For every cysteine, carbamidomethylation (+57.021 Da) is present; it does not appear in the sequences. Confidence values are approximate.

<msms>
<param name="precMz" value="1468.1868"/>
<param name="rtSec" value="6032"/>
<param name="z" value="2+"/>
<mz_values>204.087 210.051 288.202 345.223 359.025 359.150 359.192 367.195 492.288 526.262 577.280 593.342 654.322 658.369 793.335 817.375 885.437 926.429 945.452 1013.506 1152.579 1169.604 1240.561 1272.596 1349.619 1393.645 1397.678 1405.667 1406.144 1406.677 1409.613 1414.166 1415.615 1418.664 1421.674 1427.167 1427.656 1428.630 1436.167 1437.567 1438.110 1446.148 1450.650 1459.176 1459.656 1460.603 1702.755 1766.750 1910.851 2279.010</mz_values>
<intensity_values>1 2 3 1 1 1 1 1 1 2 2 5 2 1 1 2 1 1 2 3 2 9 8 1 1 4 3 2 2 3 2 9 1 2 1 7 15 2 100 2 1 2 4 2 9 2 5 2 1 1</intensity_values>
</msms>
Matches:
1. TISHSQYQM[Oxidation]STEEIDRQYETFGLR [0.99]
Monoisotopic mass: 2934.3454 Da | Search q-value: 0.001
Fragment annotation:
- 1459.656: parent-17^2+
- 1169.604: y9
- 1240.561: y20-17^2+
- 1702.755: b15-64
- 593.342: y5
- 288.202: y2
- 1013.506: y8
- 945.452: b8
- 1152.579: y9-17
- 1459.176: parent-18^2+
- 654.322: b6
- 1409.613: b12
- 526.262: b5
- 817.375: b7
- 1766.750: b15
- 2279.010: b19-64
- 885.437: y7
- 492.288: y4
- 345.223: y3

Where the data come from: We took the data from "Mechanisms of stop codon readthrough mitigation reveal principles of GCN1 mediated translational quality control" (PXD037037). The study's record names Caenorhabditis elegans and Homo sapiens. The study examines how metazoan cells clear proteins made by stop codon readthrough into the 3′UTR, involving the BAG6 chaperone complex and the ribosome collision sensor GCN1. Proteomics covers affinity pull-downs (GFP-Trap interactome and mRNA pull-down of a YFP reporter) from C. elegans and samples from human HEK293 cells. Protease used: trypsin. Which instrument and fragmentation? Q Exactive HF and HCD.